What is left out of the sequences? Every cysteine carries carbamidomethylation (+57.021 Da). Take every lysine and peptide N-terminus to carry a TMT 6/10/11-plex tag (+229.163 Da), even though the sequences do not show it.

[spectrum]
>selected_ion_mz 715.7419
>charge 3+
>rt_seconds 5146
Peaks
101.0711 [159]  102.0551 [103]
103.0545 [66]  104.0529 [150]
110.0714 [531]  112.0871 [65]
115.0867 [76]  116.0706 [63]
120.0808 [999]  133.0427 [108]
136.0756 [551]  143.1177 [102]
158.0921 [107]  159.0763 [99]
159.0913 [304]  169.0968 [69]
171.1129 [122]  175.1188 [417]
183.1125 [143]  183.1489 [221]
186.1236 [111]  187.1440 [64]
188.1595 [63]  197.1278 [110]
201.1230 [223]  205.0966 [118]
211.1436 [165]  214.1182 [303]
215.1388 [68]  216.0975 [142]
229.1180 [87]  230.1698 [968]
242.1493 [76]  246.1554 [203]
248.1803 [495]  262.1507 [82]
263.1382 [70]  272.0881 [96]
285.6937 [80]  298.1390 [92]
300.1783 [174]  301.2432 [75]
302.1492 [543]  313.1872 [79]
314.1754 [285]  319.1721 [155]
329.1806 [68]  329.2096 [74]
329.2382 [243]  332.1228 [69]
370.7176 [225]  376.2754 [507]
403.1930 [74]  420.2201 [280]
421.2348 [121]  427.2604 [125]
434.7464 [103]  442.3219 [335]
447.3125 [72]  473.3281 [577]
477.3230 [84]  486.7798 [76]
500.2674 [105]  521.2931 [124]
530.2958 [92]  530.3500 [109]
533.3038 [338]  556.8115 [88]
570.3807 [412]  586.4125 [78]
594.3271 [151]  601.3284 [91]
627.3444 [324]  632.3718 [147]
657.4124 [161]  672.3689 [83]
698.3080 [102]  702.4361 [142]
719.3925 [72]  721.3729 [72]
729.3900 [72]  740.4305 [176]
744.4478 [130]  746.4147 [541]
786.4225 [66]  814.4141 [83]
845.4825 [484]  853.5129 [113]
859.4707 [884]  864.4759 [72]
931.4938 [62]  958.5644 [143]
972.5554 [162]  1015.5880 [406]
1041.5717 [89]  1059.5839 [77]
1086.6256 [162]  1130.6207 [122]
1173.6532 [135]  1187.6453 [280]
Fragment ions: 175.1188 y1 | 262.1507 y2 | 319.1721 y3 | 420.2201 y4 | 533.3038 y5 | 632.3718 y6 | 746.4147 y7 | 845.4825 y8 | 958.5644 y9 | 1015.5880 y10 | 1086.6256 y11 | 1173.6532 y12 | 329.2382 b1 | 442.3219 b2 | 570.3807 b3 | 657.4124 b4 | 744.4478 b5 | 859.4707 b6 | 972.5554 b7 | 1059.5839 b8 | 1130.6207 b9 | 1187.6453 b10 | 158.0921 y1-NH3 | 302.1492 y3-NH3 | 403.1930 y4-NH3 | 729.3900 y7-NH3 | 1041.5717 b8-H2O | 301.2432 a1 | 216.0975 int. SAG | 242.1493 int. AGL | 313.1872 int. VNV | 329.1806 int. LQS | 101.0711 imm(Q) | 112.0871 imm(R-NH3) | 230.1698 whole tag
Sequence: VLQSSDLSAGLVNVITGSR, probability 0.99
Modified residues: only the fixed ones; Chemical formula: C89[13C]4H162N25[15N]O31; Calculated monoisotopic mass: 2144.2004 Da; Precursor mass error: +1.6 ppm; Cleavages seen: 18 of 18; Source protein: Aldehyde dehydrogenase 16 family, member A1 (aldh16a1, A0A669BSA0); Protein positions: 703-721; Taxon: Oreochromis niloticus; Observed mass: 2144.204 Da; Order not shown by the fragments: none

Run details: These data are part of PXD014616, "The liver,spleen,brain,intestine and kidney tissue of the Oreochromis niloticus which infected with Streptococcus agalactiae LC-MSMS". Sample source (organism): Oreochromis niloticus niloticus. Tissue lysis in urea/SDS, reduction, alkylation, trypsin digestion, TMT labelling, pooling, high-pH reversed-phase fractionation, then nanoLC C18 with Q Exactive MS/MS (m/z 350-1300). enzyme=trypsin. Spectra were recorded on Q Exactive using HCD fragmentation.